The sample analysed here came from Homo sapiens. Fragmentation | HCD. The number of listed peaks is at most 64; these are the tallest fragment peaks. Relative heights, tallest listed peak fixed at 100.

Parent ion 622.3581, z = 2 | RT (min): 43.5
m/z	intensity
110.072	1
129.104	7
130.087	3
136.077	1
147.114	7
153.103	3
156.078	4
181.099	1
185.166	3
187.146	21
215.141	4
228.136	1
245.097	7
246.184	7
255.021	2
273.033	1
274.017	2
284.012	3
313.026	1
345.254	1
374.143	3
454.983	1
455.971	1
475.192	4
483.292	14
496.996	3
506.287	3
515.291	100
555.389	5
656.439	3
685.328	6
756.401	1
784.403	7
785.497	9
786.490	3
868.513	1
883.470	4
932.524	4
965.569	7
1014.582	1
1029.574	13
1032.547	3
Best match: TLPM(ox)ETPLVVK
P(correct): 99%
Elemental formula: C56H98N12O17S
Theoretical neutral mass: 1242.6894 Da
Precursor error: +9.9 ppm
Backbone bonds with an ion: 7 of 10
Source protein: Serpin A12 (SERPINA12, Q8IW75)
Residues: 375-385
Observed mass: 1242.702 Da
Stretches of unproven order: T1-L2, M4-E5, P7-L8
Annotation: y1-H2O (129.104), y1-NH3 (130.087), y1 (147.114), a2 (187.146), b2 (215.141), int PM(ox) (245.097), y2 (246.184), y3 (345.254), int PM(ox)E (374.143), int PM(ox)ET (475.192), y9-CH4SO++ (483.292), y9-H2O++ (506.287), y9++ (515.291), y5 (555.389), y6 (656.439), int PM(ox)ETPL (685.328), y8 (932.524), y9 (1029.574)